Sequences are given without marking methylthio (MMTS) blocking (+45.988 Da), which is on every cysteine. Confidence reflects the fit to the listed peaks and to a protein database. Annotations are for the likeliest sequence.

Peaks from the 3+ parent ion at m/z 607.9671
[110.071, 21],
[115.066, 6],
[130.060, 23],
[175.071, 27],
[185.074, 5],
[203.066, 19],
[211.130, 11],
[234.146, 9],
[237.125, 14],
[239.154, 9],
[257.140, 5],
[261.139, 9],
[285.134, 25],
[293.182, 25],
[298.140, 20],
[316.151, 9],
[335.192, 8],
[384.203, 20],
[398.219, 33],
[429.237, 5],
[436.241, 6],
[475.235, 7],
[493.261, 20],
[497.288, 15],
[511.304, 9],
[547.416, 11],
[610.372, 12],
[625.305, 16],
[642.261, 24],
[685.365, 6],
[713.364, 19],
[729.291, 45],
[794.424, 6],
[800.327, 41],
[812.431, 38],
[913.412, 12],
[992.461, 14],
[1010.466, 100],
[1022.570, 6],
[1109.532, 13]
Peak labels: 1010.466 y10, 729.291 y7, 800.327 y8, 812.431 b7, 398.219 LFH internal, 175.071 a2, 285.134 FH internal, 642.261 y6, 110.071 imm(H), 298.140 b3-H2O, 493.261 y5, 384.203 FHV internal, 203.066 b2, 713.364 b6, 497.288 LFHV internal, 992.461 y10-H2O, 1109.532 y11, 913.412 y9, 511.304 LLFH internal, 234.146 y2, 316.151 b3, 335.192 y3, 685.365 a6, 1022.570 b9, 794.424 b7-H2O, 436.241 y4, 257.140 FH-CO internal, 429.237 b4
Best hit: DSLLFHVPLASCGTTSK (confident)
Formula: C79H128N20O25S2; Calculated mass: 1820.8801 Da; Precursor error: -0.3 ppm; Share of listed intensity explained: 80%; Bond coverage: 13 of 16; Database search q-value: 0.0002

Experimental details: Sampled organism(s): Acipenser baerii. Proteins were cut into peptides with trypsin. Note that the instrument was Orbitrap Exploris 480.